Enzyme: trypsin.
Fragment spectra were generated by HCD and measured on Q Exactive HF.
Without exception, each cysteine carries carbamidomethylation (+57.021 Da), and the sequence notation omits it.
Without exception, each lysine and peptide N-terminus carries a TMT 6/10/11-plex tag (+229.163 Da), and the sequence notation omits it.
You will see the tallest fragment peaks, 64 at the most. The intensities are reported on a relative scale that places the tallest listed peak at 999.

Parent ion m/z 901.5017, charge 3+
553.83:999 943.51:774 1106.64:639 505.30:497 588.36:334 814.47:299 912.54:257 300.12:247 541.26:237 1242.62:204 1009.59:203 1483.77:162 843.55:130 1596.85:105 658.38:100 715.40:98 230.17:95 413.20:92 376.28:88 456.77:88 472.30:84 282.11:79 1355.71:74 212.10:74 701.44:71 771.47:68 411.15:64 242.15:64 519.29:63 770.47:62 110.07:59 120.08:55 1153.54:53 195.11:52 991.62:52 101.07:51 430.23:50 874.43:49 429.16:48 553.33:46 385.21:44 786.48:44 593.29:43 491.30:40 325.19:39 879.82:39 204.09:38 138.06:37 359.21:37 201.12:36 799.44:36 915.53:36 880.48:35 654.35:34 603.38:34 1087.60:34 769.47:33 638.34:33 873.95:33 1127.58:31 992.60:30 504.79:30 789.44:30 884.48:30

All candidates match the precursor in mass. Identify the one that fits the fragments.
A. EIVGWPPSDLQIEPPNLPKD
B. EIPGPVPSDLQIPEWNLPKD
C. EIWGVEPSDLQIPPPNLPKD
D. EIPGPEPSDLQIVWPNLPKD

Best fit: C

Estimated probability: 0.99
Ions assigned: 101.07 imm Q; 195.11 internal-PP; 212.10 internal-PN; 230.17 cleaved tag; 242.15 internal-LQ; 282.11 internal-PSD-H2O; 300.12 internal-PSD; 325.19 internal-PNL; 359.21 b1+; 413.20 internal-VEPS; 429.16 internal-EPSD; 456.77 y6++; 472.30 b2+; 491.30 y2+; 505.30 y7++; 519.29 internal-PPPNL; 541.26 internal-PSDLQ; 553.83 y8++; 588.36 y3+; 658.38 b3+; 701.44 y4+; 715.40 b4+; 786.48 a5+; 814.47 b5+; 912.54 y6+; 943.51 b6+; 1009.59 y7+; 1106.64 y8+; 1242.62 b9+; 1355.71 b10+; 1483.77 b11+; 1596.85 b12+